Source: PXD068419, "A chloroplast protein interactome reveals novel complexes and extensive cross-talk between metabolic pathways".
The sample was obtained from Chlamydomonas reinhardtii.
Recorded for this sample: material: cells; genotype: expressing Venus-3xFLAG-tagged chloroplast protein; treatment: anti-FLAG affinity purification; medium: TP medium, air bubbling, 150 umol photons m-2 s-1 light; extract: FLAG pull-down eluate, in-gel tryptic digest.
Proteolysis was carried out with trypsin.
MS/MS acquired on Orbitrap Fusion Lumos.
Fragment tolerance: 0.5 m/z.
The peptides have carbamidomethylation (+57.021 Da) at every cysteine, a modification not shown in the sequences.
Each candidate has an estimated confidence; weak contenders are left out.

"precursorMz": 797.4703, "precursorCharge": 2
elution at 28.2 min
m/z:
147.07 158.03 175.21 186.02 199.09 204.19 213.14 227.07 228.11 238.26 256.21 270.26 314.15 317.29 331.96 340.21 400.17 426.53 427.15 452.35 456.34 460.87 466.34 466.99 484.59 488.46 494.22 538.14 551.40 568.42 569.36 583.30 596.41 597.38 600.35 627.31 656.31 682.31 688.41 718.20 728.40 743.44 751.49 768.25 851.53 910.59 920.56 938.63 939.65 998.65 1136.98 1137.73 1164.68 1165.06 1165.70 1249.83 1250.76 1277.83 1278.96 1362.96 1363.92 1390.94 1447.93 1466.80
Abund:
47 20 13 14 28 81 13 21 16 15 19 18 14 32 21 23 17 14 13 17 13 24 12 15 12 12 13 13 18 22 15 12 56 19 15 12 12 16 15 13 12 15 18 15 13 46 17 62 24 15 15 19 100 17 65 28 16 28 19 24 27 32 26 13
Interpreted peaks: 147.07: y1 +K, 204.19: y2 +G, 317.29: y3 +L, 656.31: y6 +PEL, 743.44: y7 +S, 998.65: y10 +PGT, 256.21: b2 +VR, 596.41: b5 +VQL, 851.53: b8 +PGT, 426.53: b8^2, 938.63: b9 +S, 1164.68: b11 +PE, 1277.83: b12 +L, 1390.94: b13 +L, 1447.93: b14 +G, 238.26: b2-H2O, 466.34: b4-NH3, 920.56: b9-H2O, 568.42: a5, 910.59: a9, 1249.83: a12, 597.38: b5 isotope, 939.65: b9 isotope, 1278.96: b12 isotope
Suggested sequence: VRVQLPGTSPELLGK (almost certain)
Modified residues: none | Error: +0.7 ppm | Bond coverage: 8 of 14 | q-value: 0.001 | Organism: Chlamydomonas reinhardtii | Observed mass: 1592.926 Da